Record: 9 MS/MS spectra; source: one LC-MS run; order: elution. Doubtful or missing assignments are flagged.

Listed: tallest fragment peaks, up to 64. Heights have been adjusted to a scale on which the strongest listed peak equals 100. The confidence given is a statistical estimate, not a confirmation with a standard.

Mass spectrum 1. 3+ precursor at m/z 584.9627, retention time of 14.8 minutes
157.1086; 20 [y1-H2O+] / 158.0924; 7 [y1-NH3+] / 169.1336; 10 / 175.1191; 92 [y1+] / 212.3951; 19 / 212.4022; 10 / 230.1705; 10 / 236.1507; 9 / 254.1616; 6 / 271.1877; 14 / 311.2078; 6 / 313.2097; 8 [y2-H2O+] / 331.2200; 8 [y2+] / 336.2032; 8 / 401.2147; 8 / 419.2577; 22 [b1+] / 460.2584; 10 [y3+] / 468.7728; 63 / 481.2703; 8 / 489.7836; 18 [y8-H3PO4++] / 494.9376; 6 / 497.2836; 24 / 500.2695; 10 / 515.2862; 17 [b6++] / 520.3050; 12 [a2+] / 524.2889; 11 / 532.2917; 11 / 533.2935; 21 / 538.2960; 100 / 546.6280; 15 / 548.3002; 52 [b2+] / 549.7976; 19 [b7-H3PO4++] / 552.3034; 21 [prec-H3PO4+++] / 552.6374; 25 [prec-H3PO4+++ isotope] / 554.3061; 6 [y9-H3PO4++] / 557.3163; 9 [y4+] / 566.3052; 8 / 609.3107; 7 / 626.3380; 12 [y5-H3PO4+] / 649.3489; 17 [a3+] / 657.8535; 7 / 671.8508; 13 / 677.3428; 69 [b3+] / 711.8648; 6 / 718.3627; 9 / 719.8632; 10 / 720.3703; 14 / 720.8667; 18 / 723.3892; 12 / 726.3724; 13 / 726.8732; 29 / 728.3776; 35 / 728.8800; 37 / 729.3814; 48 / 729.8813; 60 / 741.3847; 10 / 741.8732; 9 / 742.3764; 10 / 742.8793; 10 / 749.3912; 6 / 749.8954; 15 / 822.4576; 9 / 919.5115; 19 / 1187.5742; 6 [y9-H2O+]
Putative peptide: (tmtpro)-NEEPVRS(ph)PERR
Posterior probability: 99%
Close rivals: n/a
PTMs: a TMTpro tag on the N-terminus and phosphorylation on S7
Theoretical neutral mass: 1751.8641 Da
Error: +1.3 ppm
Bond coverage: 8 of 10
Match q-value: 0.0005
Residues whose order the peaks leave open: P4-R6

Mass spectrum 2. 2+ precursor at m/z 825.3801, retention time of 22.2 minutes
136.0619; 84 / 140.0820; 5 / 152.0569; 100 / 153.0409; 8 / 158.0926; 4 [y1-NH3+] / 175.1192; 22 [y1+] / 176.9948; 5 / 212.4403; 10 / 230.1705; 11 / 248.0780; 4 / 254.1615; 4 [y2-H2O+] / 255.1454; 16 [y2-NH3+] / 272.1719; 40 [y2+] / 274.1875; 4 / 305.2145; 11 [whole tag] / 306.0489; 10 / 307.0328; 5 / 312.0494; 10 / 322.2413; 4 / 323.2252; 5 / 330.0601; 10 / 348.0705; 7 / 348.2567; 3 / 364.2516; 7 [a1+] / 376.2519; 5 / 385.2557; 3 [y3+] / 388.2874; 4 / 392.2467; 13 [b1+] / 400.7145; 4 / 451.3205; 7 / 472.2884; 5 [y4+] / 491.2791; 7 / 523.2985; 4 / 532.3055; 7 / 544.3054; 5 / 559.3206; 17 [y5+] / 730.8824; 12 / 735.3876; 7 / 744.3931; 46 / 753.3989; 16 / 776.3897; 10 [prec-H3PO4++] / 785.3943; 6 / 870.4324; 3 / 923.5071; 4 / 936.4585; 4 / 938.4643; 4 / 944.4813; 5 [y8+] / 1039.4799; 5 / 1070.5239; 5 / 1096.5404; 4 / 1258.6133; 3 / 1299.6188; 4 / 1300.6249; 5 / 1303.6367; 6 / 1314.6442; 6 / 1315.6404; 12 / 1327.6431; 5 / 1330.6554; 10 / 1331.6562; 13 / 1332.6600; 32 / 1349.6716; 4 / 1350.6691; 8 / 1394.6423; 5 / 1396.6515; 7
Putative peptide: (tmtpro)-SM(ox)S(ph)QQESSIPR
Posterior probability: 98%
Close rivals: n/a
PTMs: a TMTpro tag on the N-terminus, oxidation on M2 and phosphorylation on S3
Theoretical neutral mass: 1648.7452 Da
Error: +0.2 ppm
Bond coverage: 7 of 10
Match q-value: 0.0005
Residues whose order the peaks leave open: M2-S3, Q4-E6

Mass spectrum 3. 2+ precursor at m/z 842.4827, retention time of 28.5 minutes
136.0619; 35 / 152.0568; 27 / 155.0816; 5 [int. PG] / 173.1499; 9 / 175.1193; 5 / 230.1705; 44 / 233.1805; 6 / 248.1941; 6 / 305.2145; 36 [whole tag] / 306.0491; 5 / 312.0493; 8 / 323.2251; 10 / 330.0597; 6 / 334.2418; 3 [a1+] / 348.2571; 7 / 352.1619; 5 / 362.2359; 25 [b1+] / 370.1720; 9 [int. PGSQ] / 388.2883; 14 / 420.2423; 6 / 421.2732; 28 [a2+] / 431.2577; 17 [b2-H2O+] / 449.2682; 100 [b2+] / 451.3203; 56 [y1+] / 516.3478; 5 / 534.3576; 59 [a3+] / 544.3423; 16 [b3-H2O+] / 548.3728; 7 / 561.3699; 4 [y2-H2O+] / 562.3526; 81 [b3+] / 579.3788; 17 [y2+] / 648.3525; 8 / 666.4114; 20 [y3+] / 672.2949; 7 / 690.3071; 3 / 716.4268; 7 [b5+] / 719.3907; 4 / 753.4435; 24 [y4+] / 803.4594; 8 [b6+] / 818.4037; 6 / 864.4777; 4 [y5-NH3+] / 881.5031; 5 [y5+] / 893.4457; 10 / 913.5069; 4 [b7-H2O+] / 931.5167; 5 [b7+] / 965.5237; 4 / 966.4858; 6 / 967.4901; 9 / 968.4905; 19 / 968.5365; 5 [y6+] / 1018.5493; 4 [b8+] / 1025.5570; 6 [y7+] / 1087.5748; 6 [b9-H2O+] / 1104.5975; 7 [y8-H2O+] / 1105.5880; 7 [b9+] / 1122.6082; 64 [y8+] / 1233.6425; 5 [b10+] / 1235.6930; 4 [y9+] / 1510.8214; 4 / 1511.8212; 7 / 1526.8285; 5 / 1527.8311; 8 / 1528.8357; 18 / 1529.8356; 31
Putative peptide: (tmtpro)-GSLPGSQSSQK(tmtpro)
Posterior probability: 99%
Close rivals: n/a
PTMs: a TMTpro tag on the N-terminus and a TMTpro tag on K11
Theoretical neutral mass: 1682.9448 Da
Error: +3.6 ppm
Bond coverage: 10 of 10
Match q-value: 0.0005
Residues whose order the peaks leave open: none

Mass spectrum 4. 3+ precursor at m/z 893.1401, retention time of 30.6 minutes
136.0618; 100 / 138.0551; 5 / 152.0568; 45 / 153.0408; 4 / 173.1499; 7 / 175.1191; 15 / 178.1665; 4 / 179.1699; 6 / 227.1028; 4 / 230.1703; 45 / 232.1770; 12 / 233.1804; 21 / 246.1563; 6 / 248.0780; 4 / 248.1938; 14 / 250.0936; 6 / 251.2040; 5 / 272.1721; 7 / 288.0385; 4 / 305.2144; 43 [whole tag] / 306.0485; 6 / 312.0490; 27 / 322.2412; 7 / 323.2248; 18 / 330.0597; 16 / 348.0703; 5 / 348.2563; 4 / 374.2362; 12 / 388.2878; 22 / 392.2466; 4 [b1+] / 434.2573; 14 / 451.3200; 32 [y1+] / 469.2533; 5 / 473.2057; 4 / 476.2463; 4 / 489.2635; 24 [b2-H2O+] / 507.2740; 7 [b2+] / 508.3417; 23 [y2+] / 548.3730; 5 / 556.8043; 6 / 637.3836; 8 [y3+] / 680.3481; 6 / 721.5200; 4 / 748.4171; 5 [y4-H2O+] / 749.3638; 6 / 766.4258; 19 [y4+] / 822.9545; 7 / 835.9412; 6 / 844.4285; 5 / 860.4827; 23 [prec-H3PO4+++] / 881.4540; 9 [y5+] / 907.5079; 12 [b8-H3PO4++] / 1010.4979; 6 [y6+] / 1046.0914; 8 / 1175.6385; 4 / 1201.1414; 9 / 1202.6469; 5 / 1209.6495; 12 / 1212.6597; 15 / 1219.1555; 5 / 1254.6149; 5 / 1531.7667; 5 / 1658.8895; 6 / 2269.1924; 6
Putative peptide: (tmtpro)-SDS(ph)EK(tmtpro)K(tmtpro)EDEEGK(tmtpro)
Posterior probability: 80%
Close rivals: (tmtpro)-S(ph)DSEK(tmtpro)K(tmtpro)EDEEGK(tmtpro) (prob. 20%)
Localization is not certain.

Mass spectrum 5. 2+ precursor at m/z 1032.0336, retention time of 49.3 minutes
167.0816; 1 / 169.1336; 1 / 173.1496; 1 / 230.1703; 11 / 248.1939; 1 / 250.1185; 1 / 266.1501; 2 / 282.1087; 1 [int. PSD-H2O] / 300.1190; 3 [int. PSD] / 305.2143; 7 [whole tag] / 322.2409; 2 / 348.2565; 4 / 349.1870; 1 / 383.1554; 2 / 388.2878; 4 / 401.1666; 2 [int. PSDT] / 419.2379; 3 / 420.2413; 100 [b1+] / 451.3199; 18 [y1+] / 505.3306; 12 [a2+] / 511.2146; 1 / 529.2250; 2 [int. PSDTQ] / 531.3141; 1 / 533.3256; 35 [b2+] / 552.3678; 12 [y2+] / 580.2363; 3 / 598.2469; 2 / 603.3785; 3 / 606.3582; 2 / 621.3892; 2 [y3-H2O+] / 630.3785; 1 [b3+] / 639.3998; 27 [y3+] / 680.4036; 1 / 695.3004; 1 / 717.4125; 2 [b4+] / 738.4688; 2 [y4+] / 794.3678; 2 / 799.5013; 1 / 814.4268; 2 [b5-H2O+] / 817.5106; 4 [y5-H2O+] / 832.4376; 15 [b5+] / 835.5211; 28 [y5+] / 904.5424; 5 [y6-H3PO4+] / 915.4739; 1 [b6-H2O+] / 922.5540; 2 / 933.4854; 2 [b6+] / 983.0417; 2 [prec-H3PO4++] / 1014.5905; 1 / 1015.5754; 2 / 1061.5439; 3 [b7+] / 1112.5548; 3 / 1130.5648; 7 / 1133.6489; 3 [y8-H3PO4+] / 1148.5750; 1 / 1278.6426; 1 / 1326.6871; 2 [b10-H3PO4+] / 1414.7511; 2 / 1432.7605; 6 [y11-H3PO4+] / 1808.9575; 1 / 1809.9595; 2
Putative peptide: (tmtpro)-DIPSDTQS(ph)PVSTK(tmtpro)
Posterior probability: 95%
Close rivals: n/a
PTMs: a TMTpro tag on the N-terminus, phosphorylation on S8 and a TMTpro tag on K13
Theoretical neutral mass: 2062.0481 Da
Error: +2.2 ppm
Bond coverage: 12 of 12
Residues whose order the peaks leave open: none

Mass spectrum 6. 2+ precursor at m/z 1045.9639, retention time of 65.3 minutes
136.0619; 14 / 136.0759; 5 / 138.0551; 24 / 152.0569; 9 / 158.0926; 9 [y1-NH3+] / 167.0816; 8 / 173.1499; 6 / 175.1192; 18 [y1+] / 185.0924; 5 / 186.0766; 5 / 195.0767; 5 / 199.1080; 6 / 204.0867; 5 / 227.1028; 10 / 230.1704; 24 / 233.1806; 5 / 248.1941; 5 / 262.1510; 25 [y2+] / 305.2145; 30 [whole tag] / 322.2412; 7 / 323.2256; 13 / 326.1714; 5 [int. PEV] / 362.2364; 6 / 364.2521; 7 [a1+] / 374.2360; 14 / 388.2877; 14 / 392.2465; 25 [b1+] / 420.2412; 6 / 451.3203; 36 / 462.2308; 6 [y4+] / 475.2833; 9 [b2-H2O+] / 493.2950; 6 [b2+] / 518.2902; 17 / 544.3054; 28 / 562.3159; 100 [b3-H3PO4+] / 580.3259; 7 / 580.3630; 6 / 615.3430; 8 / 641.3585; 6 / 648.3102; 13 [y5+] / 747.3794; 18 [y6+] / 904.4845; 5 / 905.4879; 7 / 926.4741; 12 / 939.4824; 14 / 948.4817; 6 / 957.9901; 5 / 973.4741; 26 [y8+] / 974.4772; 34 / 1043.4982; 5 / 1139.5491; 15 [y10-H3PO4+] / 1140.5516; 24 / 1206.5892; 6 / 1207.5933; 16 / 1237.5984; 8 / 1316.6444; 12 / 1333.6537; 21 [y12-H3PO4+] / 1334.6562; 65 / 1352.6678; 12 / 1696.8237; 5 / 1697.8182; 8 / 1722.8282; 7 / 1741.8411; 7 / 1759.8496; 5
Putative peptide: (tmtpro)-STS(ph)PPPS(ph)PEVWAESR
Posterior probability: 98%
Close rivals: n/a
PTMs: a TMTpro tag on the N-terminus, phosphorylation on S3 and phosphorylation on S7
Theoretical neutral mass: 2089.9084 Da
Error: +2.3 ppm
Bond coverage: 8 of 14
Residues whose order the peaks leave open: S3-S7, P8-E9, A12-E13

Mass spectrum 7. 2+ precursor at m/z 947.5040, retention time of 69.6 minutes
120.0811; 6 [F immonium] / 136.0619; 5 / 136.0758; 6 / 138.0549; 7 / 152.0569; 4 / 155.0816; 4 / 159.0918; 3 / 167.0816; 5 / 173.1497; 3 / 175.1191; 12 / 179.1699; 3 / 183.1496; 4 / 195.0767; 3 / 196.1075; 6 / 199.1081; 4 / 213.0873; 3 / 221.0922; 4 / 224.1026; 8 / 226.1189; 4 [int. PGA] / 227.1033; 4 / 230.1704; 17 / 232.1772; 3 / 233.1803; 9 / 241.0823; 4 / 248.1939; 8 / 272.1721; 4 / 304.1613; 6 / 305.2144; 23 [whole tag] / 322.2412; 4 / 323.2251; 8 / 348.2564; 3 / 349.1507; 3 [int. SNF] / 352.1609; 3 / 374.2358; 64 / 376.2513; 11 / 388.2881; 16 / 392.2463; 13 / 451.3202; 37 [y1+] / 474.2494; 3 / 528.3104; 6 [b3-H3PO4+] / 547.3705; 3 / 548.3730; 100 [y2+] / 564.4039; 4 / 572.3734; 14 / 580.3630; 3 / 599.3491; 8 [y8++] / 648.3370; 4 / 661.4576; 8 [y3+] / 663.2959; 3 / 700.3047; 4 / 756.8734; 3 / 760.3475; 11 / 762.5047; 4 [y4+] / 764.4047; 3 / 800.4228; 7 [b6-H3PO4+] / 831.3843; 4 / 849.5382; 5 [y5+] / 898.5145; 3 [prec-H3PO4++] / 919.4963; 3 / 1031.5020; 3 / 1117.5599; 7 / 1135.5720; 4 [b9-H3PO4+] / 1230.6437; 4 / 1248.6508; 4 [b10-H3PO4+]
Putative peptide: (tmtpro)-S(ph)PGASNFSTLPK(tmtpro)
Posterior probability: 65%
Close rivals: (tmtpro)-SPGAS(ph)NFSTLPK(tmtpro) (prob. 30%)
Localization is not certain.

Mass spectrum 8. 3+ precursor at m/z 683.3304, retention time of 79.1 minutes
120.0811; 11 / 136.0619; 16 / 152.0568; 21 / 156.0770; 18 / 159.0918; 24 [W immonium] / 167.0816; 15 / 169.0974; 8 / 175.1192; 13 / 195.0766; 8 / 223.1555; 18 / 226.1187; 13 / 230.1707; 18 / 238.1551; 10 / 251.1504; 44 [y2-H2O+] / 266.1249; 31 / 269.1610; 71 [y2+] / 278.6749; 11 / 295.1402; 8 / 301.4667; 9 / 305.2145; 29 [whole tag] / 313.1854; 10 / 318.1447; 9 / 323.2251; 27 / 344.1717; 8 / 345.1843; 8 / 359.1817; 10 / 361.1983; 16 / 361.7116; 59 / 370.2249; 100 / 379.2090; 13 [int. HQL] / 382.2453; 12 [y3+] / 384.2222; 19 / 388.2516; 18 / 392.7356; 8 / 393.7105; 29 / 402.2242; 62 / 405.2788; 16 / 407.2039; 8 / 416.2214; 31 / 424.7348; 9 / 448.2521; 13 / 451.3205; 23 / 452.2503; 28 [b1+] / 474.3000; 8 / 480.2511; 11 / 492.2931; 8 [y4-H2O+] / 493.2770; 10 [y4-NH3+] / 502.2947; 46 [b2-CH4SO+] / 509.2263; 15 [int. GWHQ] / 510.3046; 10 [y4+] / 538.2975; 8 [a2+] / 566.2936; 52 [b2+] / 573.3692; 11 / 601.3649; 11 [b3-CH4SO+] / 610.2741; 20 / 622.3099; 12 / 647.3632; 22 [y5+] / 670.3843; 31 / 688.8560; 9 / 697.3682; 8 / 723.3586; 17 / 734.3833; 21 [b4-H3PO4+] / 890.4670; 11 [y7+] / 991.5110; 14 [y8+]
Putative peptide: (tmtpro)-M(ox)NVS(ph)PQTGWHQLHL
Posterior probability: 99%
Close rivals: n/a
PTMs: a TMTpro tag on the N-terminus, oxidation on M1 and phosphorylation on S4
Theoretical neutral mass: 2046.9671 Da
Error: +1.1 ppm
Bond coverage: 8 of 13
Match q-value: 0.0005
Residues whose order the peaks leave open: V3-Q6, G8-W9, H13-L14

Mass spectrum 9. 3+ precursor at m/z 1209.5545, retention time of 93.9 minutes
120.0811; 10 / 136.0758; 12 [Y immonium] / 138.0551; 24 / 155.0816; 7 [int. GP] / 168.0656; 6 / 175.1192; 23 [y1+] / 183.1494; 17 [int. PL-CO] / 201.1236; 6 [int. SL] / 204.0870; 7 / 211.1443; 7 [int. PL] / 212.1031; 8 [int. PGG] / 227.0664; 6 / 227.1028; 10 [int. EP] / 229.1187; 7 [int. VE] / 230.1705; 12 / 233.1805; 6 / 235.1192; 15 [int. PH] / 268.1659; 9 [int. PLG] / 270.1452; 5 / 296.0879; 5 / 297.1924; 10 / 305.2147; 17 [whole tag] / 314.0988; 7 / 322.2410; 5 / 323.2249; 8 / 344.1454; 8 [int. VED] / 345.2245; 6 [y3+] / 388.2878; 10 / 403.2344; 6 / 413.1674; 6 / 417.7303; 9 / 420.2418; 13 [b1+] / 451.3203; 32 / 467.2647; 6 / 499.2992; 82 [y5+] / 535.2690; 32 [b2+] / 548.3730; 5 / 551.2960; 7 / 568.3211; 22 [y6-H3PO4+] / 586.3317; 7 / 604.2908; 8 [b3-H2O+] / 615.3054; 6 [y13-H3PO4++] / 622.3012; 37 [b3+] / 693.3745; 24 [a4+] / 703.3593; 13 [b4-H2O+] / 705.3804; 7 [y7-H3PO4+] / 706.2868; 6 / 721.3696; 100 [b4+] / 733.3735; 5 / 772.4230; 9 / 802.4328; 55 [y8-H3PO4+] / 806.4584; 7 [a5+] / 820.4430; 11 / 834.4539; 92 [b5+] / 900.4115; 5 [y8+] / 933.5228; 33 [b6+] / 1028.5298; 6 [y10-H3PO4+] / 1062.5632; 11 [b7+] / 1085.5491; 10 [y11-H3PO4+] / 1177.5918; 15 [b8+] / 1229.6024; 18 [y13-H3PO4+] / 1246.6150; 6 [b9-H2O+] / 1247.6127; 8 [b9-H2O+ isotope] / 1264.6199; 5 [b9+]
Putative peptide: [+304.2071]-DDSVIVEDSLSEPLGYC[+58.0055]DGSGPEPHS[+79.9663]PGGIR
Posterior probability: 90%
Close rivals: n/a

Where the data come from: This one is from Mus musculus. Cells were lysed, digested, desalted and labelled with TMT16, then pooled. The pool was separated by high-pH HPLC into 40 fractions concatenated to 20. Phosphopeptides were enriched with TiO2 and analysed on a Q Exactive HF. The sample: run type: fraction series; material: leukemia cells from xenograft; health: CRLF2-rearranged Ph-like B-cell acute lymphoblastic leukemia; treatment: ruxolitinib in vivo; extract: TiO2 phosphopeptide enrichment; mixed channels: ruxolitinib 0, 3, 7, 28, 56 days in two xenograft models; fraction: 9. The digestion used trypsin. Fragmentation was carried out by HCD, with Q Exactive HF as the instrument.